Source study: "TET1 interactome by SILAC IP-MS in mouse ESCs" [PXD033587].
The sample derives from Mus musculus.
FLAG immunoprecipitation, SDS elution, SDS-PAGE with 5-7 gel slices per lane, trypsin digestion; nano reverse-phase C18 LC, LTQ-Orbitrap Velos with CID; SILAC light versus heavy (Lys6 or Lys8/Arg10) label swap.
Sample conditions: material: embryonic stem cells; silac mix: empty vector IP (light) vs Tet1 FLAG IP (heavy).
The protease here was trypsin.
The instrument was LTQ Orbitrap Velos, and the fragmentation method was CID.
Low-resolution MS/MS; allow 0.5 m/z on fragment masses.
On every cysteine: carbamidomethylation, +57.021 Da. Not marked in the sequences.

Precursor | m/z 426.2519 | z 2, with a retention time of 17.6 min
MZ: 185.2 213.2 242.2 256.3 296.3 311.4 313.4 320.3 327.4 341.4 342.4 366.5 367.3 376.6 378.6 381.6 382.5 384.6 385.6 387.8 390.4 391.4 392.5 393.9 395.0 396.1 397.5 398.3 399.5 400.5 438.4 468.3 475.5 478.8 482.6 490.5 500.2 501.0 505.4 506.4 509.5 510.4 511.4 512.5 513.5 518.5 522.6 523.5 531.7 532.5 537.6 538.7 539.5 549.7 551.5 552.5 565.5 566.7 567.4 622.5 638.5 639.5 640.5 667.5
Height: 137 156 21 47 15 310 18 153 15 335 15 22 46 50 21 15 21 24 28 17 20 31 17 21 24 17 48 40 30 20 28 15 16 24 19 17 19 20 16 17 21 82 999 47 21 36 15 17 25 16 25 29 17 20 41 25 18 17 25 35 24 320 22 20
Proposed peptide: VLQPSAAR[+10.0083]
How sure: 0.99
Alternative assignments: none in contention
Error: -0.9 ppm
Intensity explained: 68%
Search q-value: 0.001
Source protein: Major vault protein (Mvp, Q9EQK5)
Residues: 445-452
Measured neutral mass: 850.489 Da
Order taken from the database: V1-L2, S5-A6
Labelled peaks:
| m/z | ion |
|---|---|
| 185.2 | y1 |
| 213.2 | b2 |
| 256.3 | y2 |
| 311.4 | y6-H2O²⁺ |
| 320.3 | y6²⁺ |
| 341.4 | b3 |
| 438.4 | b4 |
| 511.4 | y5 |
| 512.5 | y5 iso1 |
| 622.5 | y6-NH3 |
| 639.5 | y6 |
| 640.5 | y6 iso1 |
| 667.5 | b7 |